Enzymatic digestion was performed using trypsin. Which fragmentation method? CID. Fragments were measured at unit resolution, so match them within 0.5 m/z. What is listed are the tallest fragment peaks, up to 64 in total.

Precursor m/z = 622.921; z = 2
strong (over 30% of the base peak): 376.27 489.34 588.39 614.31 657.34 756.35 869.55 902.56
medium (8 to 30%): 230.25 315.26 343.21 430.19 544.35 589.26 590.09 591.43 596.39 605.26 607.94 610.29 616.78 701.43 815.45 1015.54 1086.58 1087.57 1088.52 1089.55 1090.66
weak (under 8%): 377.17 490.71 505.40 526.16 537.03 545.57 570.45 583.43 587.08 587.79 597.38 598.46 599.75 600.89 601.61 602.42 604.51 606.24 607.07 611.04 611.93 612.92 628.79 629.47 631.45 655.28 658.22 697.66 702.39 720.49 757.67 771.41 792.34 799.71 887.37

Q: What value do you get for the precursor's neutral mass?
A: Multiplying (m/z − 1.00728) by 2 gives a neutral mass of 1243.827 Da.

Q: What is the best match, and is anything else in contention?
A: [+229.1629]-ISNIVIK[+229.1629] 0.99

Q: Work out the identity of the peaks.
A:
376.27  y1 +K[+229.1629]
489.34  y2 +I
588.39  y3 +V
701.43  y4 +I
815.45  y5 +N
902.56  y6 +S
343.21  b1 +[+229.1629]-I
430.19  b2 +S
544.35  b3 +N
657.34  b4 +I
756.35  b5 +V
869.55  b6 +I
570.45  y3-H2O
315.26  a1
629.47  a4
614.31  prec-H2O(2+)
377.17  y1 13C
589.26  y3 13C
658.22  b4 13C
702.39  y4 13C

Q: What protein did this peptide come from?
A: GPI-anchor transamidase component PIGS (Pigs, Q6PD26), residues 452 to 458.

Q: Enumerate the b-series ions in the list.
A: b1, b2, b3, b4, b5 and b6.

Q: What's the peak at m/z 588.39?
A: m/z 588.39 is assigned as y3, that is, the last 3 residues (VIK), charge 1+.

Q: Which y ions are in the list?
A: y1, y2, y3, y4, y5 and y6.